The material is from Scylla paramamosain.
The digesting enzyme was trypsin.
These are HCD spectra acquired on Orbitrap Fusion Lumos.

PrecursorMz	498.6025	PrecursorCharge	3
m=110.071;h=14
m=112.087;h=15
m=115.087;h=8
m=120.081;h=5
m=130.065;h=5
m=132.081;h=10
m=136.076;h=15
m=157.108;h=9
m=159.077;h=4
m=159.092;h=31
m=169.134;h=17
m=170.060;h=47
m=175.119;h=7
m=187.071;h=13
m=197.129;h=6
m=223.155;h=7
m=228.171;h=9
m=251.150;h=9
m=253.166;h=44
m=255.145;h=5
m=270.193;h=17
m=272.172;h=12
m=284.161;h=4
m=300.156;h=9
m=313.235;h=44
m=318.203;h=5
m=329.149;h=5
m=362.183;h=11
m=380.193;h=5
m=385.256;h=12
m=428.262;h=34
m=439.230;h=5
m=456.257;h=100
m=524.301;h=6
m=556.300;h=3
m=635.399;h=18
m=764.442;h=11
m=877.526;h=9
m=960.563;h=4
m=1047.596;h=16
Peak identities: 110.071 (imm. H) | 112.087 (imm. R-NH3) | 157.108 (y1-H2O) | 159.092 (imm. W) | 175.119 (y1) | 255.145 (y2-NH3) | 272.172 (y2) | 284.161 (int(PVS)) | 318.203 (y5++) | 362.183 (int(LEH-H2O)) | 380.193 (int(LEH)) | 385.256 (y3) | 524.301 (y9-CH4SO++) | 556.300 (y9++) | 635.399 (y5) | 764.442 (y6) | 877.526 (y7) | 960.563 (y8-CH4SO) | 1047.596 (y9-CH4SO)
First choice: WPVSM(ox)LEHILPR 99%
PTMs: oxidation on M5; Monoisotopic mass: 1492.7861 Da; Precursor mass error: -0.3 ppm; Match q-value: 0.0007; Protein: Alpha-1,4 glucan phosphorylase (O3P69_009645, A0AAW0SUC6); Organism: Scylla paramamosain; Measured neutral mass: 1492.786 Da; Order taken from the database: W1-V3, S4-M5, H8-I9